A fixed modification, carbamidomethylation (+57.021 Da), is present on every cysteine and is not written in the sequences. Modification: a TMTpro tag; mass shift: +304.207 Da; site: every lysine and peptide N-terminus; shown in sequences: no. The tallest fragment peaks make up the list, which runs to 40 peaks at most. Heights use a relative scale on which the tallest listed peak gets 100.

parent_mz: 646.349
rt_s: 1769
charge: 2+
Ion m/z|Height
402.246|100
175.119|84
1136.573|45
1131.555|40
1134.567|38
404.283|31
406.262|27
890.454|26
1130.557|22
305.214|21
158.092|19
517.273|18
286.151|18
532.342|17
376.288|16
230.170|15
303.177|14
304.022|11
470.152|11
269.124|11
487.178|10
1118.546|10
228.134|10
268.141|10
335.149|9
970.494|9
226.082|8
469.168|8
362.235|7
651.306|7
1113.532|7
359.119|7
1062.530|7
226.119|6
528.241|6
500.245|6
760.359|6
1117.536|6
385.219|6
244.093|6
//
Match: VQNEDVQR
Est. probability: 0.99
Also possible: none found
Chemical formula: C47[13C]7H91N15[15N]2O19; Monoisotopic mass: 1290.6853 Da; Matched intensity: 57%; From protein: Plakophilin-2 (Pkp2, F1M7L9); Organism: Rattus norvegicus; Neutral mass: 1290.683 Da; Stretches of unproven order: N3-E4
Peak annotations: 402.25: y3, 175.12: y1, 404.28: b1, 890.45: b5, 305.21: intact tag, 158.09: y1-NH3, 517.27: y4, 286.15: y2-NH3, 532.34: b2, 376.29: a1, 303.18: y2, 487.18: internal QNED, 228.13: internal VQ, 226.08: internal NE-H2O, 359.12: internal NED, 500.25: y4-NH3, 760.36: y6, 385.22: y3-NH3, 244.09: internal NE

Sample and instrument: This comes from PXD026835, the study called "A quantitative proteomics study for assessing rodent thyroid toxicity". Species sampled: Rattus norvegicus. Recorded for this sample: strain: Wistar (RjHan:WI), male; material: liver; fraction: 2. The enzyme used for digestion was trypsin. Fragment spectra were generated by HCD and measured on Q Exactive HF.